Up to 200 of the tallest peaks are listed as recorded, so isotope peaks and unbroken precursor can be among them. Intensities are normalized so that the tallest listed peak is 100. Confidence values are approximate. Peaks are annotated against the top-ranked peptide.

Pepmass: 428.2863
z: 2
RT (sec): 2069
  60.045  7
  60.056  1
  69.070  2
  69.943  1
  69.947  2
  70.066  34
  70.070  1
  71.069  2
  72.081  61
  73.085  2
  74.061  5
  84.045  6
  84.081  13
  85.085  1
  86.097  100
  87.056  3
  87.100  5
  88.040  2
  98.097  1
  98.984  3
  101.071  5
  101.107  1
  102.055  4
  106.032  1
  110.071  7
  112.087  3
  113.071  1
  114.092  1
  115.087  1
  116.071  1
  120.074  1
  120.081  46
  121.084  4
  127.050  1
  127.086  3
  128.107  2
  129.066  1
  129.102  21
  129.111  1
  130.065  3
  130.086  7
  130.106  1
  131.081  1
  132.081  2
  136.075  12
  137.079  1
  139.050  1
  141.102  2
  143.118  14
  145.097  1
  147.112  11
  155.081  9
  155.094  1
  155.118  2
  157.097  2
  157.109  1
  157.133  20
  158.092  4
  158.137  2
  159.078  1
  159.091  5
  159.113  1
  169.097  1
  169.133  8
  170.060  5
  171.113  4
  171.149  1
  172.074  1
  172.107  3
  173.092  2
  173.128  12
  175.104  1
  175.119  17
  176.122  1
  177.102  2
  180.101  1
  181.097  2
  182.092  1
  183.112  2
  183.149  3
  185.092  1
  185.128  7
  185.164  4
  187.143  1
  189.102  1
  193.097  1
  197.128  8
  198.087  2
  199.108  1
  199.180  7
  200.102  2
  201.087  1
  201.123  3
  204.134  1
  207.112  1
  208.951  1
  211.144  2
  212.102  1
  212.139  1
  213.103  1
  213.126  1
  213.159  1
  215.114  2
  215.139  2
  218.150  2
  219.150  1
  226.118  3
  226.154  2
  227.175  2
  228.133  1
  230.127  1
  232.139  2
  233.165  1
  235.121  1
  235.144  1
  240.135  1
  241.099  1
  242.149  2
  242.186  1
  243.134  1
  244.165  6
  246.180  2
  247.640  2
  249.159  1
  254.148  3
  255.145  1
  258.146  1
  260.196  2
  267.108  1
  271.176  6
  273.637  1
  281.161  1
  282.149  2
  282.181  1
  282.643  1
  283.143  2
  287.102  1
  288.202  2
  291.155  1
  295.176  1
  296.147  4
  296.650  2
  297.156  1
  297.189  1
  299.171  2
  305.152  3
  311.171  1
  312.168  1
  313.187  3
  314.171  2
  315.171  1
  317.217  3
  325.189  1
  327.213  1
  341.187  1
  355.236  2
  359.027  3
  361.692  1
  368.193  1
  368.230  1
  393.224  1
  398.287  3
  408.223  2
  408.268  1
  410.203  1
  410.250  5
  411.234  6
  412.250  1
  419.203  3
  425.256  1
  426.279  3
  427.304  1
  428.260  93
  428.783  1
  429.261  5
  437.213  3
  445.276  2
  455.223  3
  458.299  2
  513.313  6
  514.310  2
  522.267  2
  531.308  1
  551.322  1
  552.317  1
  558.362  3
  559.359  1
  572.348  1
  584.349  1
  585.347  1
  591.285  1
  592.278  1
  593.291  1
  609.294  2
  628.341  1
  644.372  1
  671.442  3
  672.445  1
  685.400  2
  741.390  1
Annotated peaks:
147.112	y1
246.180	y2
317.217	y3
445.276	y4
558.362	y5
671.442	y6
185.128	b2
129.102	y1-H2O
130.086	y1-NH3
157.133	a2
299.171	int. QAV
313.187	int. IQA
355.236	int. LIQ
72.081	V immonium
84.045	Q-NH3 immonium
84.081	K-NH3 immonium
86.097	L/I immonium
101.071	Q immonium
101.107	K immonium
73.085	V immonium isotope
85.085	K-NH3 immonium isotope
87.100	L/I immonium isotope
158.137	a2 isotope
672.445	y6 isotope
What it could be: {"ALLIQAVK": "highly likely"}
Modifications: none | Source protein: Tumor protein p63-regulated gene 1-like protein (TPRG1L, Q5T0D9) | Precursor neutral mass: 854.558 Da | Order taken from the database: A1-L2

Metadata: The sample derives from Homo sapiens. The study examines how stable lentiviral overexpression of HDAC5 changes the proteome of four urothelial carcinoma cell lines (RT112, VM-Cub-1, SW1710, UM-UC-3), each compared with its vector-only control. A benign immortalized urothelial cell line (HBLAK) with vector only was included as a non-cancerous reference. Sample conditions: strain: VM-CUB-1; material: cultured cells; genotype: HDAC5 overexpression (lentiviral); health: urothelial carcinoma; medium: DMEM GlutaMAX with 10% fetal calf serum. Proteins were proteolysed with trypsin. Spectra were acquired by HCD fragmentation; the instrument was Q Exactive.